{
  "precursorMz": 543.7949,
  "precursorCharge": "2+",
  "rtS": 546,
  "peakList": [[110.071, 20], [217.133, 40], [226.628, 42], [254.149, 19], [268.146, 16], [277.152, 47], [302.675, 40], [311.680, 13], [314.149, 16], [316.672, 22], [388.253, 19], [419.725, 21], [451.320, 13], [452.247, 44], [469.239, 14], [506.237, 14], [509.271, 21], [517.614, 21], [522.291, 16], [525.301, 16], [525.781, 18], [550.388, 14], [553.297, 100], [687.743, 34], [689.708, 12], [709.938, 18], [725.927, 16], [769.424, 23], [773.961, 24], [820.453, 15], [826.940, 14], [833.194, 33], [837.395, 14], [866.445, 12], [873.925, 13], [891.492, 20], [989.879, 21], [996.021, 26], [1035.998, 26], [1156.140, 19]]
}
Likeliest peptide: unassigned

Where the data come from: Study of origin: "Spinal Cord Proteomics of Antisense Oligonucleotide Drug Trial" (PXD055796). Sample species: Homo sapiens. Sample conditions: run type: fraction series; material: spinal cord tissue; extract: high-pH reversed-phase peptide fraction; fraction: 05. Digest: trypsin. Peptides were fragmented with HCD and the spectra were recorded on Orbitrap Astral.